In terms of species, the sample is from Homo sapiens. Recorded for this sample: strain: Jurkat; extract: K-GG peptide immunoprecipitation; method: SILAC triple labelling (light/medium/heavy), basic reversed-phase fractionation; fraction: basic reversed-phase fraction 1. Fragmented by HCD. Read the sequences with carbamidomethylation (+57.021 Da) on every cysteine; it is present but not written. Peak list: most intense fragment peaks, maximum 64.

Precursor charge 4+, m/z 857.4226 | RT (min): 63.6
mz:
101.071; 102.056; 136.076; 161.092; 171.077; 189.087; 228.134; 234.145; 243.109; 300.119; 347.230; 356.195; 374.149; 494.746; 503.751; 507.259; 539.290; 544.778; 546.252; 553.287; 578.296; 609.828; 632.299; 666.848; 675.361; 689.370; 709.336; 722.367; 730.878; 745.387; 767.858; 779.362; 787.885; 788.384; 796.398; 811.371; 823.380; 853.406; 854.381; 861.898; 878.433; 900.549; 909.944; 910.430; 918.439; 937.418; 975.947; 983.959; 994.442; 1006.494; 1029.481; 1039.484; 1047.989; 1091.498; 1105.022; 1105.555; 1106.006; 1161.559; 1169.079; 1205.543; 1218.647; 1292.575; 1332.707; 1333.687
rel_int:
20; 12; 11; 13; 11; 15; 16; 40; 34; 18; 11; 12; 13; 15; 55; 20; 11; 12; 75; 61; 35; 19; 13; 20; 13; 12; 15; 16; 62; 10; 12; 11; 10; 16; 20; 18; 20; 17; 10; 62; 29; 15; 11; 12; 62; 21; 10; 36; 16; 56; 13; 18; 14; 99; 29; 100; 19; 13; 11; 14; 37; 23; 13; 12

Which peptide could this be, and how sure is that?
  TSEPLHNVQVLNQMITSKSNPGNNMACISKN - 0.98

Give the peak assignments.
101.071 imm(Q); 102.056 imm(E); 161.092 a2+; 171.077 b2-H2O+; 189.087 b2+; 228.134 int. VQ; 243.109 int. NQ; 300.119 b3-H2O+; 356.195 int. LNQ; 374.149 int. NQM; 494.746 b9-H2O++; 503.751 b9++; 553.287 b10++; 609.828 b11++; 666.848 b12++; 689.370 int. PLHNVQ; 722.367 b13-NH3++; 730.878 b13++; 767.858 y14++; 779.362 b7+; 787.885 b14-NH3++; 788.384 b14-NH3++ M+1; 796.398 b14++; 811.371 y15++; 823.380 y7+; 861.898 y16++; 878.433 b8+; 918.439 y17++; 937.418 y8+; 983.959 y18++; 1006.494 b9+; 1039.484 y19-NH3++; 1047.989 y19++; 1105.555 b10+; 1161.559 y21++; 1205.543 y11+; 1218.647 b11+

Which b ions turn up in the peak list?
b2, b7, b8, b9, b10, b11, b12, b13 and b14.

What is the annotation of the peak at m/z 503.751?
m/z 503.751, ion b9++, the first 9 residues (TSEPLHNVQ), charge 2+.

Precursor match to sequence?
m/z calculated: 857.4195. Resulting error: +3.6 ppm.

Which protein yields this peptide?
Mitotic checkpoint serine/threonine-protein kinase BUB1 (BUB1, O43683), residues 158 to 188.